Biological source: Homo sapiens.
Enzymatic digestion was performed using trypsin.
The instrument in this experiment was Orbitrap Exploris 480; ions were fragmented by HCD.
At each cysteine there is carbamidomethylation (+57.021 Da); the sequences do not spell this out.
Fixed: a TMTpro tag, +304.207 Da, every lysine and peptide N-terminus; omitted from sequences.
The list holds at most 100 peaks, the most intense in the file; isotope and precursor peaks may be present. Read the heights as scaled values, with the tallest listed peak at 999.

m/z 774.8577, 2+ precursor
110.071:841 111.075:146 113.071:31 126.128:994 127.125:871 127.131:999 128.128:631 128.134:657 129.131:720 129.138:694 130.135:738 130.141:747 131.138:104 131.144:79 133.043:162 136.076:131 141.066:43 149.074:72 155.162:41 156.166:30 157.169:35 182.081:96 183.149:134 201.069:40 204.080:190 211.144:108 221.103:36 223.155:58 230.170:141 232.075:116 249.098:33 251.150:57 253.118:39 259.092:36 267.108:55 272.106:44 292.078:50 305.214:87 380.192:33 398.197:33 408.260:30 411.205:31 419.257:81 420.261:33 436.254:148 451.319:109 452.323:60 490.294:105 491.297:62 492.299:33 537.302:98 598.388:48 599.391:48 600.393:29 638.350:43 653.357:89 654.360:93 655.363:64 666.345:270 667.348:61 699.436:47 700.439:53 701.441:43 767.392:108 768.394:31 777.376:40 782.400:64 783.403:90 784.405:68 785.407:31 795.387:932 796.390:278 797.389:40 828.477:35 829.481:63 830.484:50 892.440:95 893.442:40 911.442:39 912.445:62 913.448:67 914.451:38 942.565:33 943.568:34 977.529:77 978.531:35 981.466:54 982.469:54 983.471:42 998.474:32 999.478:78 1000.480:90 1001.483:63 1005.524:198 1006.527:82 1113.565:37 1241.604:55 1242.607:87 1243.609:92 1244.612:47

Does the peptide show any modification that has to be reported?
Negative.

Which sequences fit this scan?
MTEEPLMCAY
Certainty: 99%

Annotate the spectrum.
126.128 reporter ion; 127.125 reporter ion; 127.131 reporter ion; 128.128 reporter ion; 128.134 reporter ion; 129.131 reporter ion; 129.138 reporter ion; 130.135 reporter ion; 130.141 reporter ion; 131.138 reporter ion; 131.144 reporter ion; 133.043 Imm-C(cam); 136.076 Imm-Y; 182.081 y1; 253.118 y2; 305.214 whole tag; 408.260 a1; 436.254 b1; 537.302 b2; 638.350 a3; 666.345 b3; 667.348 b3 M+1; 767.392 a4; 768.394 a4 M+1; 777.376 b4-18; 795.387 b4; 796.390 b4 M+1; 797.389 b4 M+2; 892.440 b5; 893.442 b5 M+1; 977.529 a6; 978.531 a6 M+1; 1005.524 b6; 1006.527 b6 M+1